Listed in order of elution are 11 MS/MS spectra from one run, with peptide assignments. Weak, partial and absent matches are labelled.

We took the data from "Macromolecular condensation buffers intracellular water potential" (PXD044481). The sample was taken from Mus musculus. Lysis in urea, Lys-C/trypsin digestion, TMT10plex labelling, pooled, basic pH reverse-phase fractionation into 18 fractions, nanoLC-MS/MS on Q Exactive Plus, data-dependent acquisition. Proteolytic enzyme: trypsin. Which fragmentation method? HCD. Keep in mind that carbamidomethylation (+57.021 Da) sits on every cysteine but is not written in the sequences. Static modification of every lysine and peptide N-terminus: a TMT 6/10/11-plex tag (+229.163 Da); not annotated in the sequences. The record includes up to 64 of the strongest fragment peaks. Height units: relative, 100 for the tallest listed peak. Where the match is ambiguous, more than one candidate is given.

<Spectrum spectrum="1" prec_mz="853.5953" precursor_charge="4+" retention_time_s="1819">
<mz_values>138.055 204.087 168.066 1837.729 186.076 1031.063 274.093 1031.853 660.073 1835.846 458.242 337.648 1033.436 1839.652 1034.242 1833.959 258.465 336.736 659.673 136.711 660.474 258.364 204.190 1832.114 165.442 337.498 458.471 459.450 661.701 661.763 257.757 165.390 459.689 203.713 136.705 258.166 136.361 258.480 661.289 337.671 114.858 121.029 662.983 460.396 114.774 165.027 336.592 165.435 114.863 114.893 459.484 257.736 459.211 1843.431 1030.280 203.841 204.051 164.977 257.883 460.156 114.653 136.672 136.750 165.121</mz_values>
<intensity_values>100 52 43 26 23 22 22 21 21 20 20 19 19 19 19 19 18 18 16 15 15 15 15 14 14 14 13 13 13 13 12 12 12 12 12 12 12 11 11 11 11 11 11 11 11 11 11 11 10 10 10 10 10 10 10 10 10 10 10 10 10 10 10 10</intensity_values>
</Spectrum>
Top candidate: unassigned
Observed mass: 3410.352 Da

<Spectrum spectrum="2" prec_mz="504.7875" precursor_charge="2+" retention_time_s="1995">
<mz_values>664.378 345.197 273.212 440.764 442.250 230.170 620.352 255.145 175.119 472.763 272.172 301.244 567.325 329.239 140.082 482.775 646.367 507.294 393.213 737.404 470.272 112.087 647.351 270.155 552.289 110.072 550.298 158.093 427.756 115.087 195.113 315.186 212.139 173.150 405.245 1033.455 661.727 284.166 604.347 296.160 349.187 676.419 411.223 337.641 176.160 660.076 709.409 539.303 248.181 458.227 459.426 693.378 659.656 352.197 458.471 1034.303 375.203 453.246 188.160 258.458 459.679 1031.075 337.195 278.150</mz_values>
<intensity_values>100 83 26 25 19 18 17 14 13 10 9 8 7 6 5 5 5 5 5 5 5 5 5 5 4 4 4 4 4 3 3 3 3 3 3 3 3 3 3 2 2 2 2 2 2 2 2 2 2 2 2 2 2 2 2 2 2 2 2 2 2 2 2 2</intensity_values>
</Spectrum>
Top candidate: DPPPTPR
Match probability: 75%
Observed mass: 1007.560 Da
Ion assignments:
ion	m/z
y1	175.119
y2	272.172
y4	470.272
y5	567.325
y5++	284.166
y6	664.378
b1	345.197
b2	442.250
b3	539.303
b5	737.404
y1-NH3	158.093
y2-NH3	255.145
y4-NH3	453.246
y5-NH3	550.298
y6-H2O	646.367
y6-NH3	647.351
a5	709.409
int. PP	195.113
int. PPT-H2O	278.150
int. PPT	296.160
int. PPPT	393.213
imm R-NH3	112.087
cleaved tag	230.170

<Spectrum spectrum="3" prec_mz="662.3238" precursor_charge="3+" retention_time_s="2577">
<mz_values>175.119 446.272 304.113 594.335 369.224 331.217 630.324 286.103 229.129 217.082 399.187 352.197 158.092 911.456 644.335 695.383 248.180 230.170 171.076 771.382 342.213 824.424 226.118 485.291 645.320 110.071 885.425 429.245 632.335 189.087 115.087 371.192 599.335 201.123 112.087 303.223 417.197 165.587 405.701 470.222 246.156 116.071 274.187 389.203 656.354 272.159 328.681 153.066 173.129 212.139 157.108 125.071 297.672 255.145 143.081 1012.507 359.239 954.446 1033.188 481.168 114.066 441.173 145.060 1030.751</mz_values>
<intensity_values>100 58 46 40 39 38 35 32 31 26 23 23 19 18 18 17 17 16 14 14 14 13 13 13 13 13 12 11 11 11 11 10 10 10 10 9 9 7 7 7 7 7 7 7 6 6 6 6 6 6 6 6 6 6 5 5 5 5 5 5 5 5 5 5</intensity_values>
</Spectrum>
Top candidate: not identified
Observed mass: 1983.950 Da

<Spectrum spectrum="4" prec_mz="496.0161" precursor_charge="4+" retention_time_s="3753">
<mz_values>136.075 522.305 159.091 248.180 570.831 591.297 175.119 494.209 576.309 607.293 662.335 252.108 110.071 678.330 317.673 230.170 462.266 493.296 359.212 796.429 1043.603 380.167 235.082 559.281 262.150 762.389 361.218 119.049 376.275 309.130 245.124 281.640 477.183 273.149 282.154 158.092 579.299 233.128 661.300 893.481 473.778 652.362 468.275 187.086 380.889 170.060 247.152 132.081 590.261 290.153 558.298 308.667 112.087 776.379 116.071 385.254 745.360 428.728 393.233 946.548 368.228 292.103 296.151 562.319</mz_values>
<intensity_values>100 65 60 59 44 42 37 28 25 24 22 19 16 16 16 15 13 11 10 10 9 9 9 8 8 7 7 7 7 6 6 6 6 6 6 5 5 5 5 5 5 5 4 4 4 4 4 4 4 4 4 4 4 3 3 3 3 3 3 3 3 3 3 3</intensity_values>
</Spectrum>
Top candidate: not identified
Observed mass: 1980.035 Da

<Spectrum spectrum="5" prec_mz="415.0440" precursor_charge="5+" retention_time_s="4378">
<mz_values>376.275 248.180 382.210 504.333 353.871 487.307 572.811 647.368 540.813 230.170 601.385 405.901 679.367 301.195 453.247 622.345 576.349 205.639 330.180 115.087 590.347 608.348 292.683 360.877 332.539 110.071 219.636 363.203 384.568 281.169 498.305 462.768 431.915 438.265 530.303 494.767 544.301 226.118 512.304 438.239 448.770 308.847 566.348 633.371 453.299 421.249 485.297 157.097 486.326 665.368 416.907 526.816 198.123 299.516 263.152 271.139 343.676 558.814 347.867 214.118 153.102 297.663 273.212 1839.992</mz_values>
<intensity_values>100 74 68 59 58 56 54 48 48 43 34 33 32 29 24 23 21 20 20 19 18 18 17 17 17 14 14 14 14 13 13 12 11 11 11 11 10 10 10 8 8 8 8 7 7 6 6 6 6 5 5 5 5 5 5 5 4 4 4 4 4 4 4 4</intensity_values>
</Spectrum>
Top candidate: unidentified
Observed mass: 2070.184 Da

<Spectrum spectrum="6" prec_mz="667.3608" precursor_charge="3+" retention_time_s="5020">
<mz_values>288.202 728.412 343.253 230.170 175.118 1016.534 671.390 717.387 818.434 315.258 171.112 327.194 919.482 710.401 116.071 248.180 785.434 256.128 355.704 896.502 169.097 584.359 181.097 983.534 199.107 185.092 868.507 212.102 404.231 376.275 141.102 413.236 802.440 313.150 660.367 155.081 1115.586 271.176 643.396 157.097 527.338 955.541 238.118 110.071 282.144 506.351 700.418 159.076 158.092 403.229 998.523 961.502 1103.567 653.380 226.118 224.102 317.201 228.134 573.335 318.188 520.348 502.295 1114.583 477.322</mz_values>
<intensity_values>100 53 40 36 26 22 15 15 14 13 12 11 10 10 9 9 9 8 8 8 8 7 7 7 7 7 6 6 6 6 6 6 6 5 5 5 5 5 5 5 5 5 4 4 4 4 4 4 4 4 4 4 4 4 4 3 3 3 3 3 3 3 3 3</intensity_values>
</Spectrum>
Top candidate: unassigned
Observed mass: 1999.061 Da

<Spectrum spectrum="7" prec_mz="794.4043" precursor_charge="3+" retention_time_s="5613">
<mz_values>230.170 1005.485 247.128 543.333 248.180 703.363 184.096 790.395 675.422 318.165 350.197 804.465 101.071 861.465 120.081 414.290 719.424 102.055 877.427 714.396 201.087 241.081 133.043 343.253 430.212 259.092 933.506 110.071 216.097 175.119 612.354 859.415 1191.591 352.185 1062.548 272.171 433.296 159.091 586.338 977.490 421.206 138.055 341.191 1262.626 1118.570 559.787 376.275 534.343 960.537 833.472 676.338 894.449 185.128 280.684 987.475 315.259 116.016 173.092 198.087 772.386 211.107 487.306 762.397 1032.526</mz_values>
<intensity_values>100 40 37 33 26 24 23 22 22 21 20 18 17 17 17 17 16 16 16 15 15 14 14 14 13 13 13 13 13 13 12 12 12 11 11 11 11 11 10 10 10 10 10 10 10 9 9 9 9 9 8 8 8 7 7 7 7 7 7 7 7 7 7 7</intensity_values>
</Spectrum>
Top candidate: no reliable match
Observed mass: 2380.191 Da
Several fragments fit a peptide of similar m/z: AAVDAGFVPNDM[+15.9949]QVGQTGK, charge 3, m/z 793.75; its peaks: y1 376.275, y2 433.296, y3 534.343, b4 586.338, b6 714.396, y5 719.424, b7 861.465, b8 960.537

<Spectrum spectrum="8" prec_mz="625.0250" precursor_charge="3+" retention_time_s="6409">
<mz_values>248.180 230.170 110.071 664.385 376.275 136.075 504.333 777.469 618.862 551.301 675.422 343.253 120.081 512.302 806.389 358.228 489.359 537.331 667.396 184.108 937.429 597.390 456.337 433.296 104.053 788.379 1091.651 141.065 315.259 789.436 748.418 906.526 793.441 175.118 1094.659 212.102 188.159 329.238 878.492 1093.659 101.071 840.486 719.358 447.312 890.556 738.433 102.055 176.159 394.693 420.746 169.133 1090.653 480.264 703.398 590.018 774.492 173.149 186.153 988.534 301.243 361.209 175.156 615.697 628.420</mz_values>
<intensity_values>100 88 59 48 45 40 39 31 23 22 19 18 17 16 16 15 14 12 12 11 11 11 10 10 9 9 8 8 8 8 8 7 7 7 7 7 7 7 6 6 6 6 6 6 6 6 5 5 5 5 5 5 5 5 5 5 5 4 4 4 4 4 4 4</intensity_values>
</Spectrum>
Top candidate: not identified
Observed mass: 1872.053 Da

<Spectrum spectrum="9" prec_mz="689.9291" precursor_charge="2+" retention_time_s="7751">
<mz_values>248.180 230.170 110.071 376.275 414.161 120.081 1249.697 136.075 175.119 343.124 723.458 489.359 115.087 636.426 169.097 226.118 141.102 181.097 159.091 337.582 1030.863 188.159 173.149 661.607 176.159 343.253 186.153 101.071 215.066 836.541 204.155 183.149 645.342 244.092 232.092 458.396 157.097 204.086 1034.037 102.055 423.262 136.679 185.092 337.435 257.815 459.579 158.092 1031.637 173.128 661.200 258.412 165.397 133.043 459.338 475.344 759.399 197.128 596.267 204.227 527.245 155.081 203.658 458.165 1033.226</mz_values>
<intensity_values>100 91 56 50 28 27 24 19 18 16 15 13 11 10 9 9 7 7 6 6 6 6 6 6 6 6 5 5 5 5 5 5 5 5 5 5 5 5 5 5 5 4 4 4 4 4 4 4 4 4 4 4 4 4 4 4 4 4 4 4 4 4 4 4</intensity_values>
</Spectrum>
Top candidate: not identified
Observed mass: 1377.844 Da

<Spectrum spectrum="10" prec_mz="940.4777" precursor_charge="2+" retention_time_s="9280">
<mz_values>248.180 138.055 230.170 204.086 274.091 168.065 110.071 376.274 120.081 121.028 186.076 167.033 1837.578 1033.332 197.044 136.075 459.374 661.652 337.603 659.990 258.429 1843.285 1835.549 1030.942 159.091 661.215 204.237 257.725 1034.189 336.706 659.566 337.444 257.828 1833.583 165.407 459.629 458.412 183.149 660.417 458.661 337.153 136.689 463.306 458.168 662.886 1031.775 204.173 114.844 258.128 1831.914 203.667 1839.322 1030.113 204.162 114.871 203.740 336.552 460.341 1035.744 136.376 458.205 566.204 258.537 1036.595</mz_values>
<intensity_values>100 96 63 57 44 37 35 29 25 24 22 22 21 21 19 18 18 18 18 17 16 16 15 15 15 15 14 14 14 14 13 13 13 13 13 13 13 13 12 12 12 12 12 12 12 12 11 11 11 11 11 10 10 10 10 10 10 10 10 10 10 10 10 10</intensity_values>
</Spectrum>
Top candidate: not identified
Observed mass: 1878.941 Da

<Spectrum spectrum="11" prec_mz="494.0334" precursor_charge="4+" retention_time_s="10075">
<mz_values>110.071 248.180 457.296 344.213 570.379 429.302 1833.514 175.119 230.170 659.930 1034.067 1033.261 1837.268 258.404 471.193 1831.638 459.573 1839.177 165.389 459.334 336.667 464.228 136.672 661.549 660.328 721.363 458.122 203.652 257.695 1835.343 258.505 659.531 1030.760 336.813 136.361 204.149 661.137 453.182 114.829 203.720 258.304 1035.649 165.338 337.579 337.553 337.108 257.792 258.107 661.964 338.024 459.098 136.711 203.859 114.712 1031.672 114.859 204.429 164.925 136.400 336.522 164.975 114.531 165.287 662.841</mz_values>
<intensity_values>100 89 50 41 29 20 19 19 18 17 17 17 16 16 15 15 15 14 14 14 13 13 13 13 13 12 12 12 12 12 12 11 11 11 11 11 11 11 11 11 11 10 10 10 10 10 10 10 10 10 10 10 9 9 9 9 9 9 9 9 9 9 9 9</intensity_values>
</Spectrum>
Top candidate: none found
Observed mass: 1972.104 Da